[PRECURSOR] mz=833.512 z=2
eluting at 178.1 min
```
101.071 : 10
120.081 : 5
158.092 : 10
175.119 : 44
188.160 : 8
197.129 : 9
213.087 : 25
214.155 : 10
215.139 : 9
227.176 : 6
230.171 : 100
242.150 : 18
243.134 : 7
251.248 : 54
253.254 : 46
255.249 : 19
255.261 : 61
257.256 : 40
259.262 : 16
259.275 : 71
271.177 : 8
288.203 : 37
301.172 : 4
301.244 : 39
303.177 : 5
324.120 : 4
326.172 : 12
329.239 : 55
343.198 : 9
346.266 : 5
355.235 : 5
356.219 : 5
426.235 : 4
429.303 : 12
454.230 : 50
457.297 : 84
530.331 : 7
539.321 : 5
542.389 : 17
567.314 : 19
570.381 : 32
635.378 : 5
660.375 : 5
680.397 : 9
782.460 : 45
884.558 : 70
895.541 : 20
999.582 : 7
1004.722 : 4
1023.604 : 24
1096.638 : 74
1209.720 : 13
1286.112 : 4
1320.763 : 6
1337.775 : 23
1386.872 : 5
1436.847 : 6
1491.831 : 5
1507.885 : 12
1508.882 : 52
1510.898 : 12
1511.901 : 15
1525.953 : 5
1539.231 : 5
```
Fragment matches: imm(Q) 101.071, y1-NH3 158.092, y1 175.119, internal-PD 213.087, internal-QI-CO 214.155, internal-LE-CO 215.139, internal-IL 227.176, whole tag 230.171, internal-QI 242.150, internal-LE 243.134, y2-NH3 271.177, y2 288.203, a1 301.244, internal-IPD 326.172, b1 329.239, internal-LQI 355.235, internal-ILE 356.219, a2 429.303, internal-QIPD 454.230, b2 457.297, y4 530.331, a3 542.389, internal-PDLQI 567.314, b3 570.381, internal-PDLQIL 680.397, b5 782.460, y7 884.558, b6 895.541, y8 999.582, b7 1023.604, y9 1096.638, y10 1209.720, y11-NH3 1320.763, y11 1337.775
Peptide call: [TMT6plex]-VQIPDLQILELR
Estimated probability: 0.99
Modifications: a TMT 6/10/11-plex tag on the N-terminus; Chemical formula: C73[13C]4H133N18[15N]O21; Calculated mass: 1665.0028 Da; Share of listed intensity explained: 65%; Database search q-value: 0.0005; Protein: Kindlin 2 (MGAL_10B009479, A0A8B6G210); Organism: Mytilus galloprovincialis; Neutral mass: 1665.009 Da

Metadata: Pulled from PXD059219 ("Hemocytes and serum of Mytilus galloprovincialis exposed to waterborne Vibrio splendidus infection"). Organism(s): Mytilus galloprovincialis. Sample details: run type: fraction series; material: hemocytes; tmt mix: 5 control and 5 Vibrio splendidus infected pools; fraction: high pH fraction 6. Digestion protease: trypsin. The instrument used was LTQ Orbitrap Elite.